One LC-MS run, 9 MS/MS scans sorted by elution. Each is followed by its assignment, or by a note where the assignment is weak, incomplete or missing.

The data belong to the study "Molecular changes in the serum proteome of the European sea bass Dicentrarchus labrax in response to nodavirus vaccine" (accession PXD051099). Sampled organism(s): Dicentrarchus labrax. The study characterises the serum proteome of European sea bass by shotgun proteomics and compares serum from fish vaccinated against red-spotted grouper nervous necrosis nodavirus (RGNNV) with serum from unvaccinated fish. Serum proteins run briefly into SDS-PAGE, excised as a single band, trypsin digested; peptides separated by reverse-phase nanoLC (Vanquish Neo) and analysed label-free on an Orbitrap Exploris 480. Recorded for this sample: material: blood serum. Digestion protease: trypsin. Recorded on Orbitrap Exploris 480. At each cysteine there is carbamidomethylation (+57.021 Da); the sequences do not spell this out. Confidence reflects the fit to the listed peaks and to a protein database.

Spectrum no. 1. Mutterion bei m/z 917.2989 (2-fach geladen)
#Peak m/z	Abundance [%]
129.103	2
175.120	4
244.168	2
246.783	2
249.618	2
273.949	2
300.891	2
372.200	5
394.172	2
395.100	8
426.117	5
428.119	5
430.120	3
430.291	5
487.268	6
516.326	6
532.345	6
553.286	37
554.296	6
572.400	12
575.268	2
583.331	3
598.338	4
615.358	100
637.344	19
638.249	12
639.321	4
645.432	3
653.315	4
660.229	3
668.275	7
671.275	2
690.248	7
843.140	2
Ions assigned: none
Proposed sequence: unidentified
Measured neutral mass: 1832.583 Da

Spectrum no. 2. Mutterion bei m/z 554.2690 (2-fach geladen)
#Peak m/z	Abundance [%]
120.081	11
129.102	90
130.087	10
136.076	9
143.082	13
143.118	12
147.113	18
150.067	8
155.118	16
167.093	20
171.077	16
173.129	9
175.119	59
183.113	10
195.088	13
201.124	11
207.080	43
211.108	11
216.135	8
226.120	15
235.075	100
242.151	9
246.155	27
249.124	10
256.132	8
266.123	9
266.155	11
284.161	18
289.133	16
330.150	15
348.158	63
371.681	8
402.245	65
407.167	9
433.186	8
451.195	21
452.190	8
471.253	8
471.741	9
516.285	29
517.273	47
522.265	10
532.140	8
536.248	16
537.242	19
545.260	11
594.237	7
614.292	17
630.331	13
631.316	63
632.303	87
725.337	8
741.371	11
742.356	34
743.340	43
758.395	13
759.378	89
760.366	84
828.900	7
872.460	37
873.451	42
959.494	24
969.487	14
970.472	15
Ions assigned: none
Proposed sequence: no confident match
Measured neutral mass: 1106.523 Da

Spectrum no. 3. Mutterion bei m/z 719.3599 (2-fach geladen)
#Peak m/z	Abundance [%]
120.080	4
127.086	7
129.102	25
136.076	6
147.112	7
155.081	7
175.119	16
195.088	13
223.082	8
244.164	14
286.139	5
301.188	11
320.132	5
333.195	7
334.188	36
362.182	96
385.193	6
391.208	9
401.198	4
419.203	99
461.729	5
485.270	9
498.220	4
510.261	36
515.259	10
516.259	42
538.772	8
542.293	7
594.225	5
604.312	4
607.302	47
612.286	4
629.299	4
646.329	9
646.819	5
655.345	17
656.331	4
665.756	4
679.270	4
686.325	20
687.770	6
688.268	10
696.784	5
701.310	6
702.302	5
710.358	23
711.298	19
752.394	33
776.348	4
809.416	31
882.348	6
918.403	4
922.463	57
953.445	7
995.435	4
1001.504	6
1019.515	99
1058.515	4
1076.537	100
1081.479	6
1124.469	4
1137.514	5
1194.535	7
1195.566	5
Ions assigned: none
Proposed sequence: no confident match
Measured neutral mass: 1436.705 Da

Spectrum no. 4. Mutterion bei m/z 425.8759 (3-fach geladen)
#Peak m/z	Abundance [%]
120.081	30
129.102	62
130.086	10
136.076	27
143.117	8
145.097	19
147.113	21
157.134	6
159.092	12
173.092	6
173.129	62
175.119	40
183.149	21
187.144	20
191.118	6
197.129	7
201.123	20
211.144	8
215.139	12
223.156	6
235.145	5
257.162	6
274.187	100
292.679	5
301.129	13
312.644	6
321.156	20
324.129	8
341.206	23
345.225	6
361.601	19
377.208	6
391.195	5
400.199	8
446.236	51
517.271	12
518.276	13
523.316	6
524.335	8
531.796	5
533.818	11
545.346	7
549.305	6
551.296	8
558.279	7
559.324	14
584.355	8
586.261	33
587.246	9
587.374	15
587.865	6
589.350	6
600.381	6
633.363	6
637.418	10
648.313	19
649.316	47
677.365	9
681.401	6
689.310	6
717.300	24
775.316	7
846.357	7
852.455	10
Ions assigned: none
Proposed sequence: none found
Measured neutral mass: 1274.606 Da

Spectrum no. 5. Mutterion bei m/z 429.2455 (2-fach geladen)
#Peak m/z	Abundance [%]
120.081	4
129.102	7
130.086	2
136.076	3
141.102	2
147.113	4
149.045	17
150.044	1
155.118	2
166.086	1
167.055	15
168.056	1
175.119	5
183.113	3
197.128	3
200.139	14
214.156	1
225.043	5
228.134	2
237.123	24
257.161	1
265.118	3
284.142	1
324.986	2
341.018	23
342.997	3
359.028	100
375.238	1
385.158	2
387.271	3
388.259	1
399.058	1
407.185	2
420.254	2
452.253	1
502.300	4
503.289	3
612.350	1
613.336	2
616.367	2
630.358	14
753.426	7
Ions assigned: 175.119 = y1 +R | 387.271 = y3 +LV | 502.300 = y4 +D | 630.358 = y5 +Q | 228.134 = b2 +NI | 257.161 = y2-NH3 | 612.350 = y5-H2O | 613.336 = y5-NH3 | 200.139 = a2
Proposed sequence: NIQDLVR
ID confidence: likely, 70%
Also possible: something else - long shot, 30%
Measured neutral mass: 856.476 Da

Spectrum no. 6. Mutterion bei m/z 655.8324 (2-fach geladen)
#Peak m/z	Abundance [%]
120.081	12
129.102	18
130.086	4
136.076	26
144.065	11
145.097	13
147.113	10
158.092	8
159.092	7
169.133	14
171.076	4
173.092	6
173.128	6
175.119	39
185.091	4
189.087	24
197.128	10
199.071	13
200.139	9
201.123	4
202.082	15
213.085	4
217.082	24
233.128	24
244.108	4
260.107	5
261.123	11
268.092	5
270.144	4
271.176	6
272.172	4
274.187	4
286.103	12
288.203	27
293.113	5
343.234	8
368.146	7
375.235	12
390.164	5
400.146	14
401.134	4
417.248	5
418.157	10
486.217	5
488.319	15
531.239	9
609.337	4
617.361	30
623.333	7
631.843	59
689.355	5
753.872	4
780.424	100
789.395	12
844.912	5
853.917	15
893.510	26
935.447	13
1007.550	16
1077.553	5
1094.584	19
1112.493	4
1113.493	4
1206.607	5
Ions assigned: none
Proposed sequence: unknown
Measured neutral mass: 1309.650 Da

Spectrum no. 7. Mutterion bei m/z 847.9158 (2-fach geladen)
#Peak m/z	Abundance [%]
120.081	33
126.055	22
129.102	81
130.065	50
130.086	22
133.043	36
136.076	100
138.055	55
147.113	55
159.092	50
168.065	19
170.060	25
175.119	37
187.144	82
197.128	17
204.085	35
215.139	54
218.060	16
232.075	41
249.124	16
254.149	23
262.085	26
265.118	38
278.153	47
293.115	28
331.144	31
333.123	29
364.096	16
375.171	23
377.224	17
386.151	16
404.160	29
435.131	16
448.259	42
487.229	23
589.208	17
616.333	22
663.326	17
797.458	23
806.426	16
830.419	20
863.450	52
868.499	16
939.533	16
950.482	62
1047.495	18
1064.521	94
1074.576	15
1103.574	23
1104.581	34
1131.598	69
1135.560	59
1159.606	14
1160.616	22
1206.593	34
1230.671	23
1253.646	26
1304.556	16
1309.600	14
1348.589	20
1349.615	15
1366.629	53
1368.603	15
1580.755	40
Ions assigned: none
Proposed sequence: unidentified
Measured neutral mass: 1693.817 Da

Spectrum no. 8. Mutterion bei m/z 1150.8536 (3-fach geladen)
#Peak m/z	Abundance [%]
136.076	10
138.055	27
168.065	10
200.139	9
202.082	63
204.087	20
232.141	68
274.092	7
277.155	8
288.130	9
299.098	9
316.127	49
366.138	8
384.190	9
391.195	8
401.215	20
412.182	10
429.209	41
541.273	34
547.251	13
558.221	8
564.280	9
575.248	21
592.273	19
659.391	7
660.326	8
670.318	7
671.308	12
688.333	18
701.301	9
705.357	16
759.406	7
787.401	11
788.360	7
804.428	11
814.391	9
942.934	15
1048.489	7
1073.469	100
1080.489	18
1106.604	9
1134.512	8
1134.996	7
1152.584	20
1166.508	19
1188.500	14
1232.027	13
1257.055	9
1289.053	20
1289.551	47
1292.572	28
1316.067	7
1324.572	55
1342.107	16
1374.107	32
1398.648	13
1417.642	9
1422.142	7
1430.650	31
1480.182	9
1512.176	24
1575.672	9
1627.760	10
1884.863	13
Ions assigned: none
Proposed sequence: unassigned
Measured neutral mass: 3449.539 Da
Several fragments fit a peptide of similar m/z: SNNLYLVANMGDM[+15.9949]QPCPLKTDPTSSCPPDGR, charge 3, m/z 1151.18; its peaks: 202.082 = b2 | 232.141 = y2 | 316.127 = b3 | 429.209 = b4 | 541.273 = y5 | 592.273 = b5 | 701.301 = y6 | 705.357 = b6 | 804.428 = b7 | 1073.469 = y10 | 1188.500 = y11 | 1289.551 = y12 | 1417.642 = y13 | 1884.863 = y17

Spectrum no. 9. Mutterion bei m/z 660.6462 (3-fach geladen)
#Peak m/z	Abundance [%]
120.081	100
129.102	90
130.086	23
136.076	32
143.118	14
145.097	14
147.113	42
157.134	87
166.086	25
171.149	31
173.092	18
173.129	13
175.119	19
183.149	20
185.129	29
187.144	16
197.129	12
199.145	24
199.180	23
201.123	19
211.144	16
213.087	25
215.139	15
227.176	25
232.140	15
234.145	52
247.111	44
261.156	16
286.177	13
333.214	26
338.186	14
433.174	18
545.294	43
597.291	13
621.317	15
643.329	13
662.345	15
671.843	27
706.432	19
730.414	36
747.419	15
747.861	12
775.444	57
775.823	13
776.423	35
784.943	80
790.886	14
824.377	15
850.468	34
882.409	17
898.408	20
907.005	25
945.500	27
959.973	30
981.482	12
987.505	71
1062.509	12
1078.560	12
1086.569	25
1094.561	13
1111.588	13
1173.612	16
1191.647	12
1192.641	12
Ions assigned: none
Proposed sequence: unassigned
Measured neutral mass: 1978.917 Da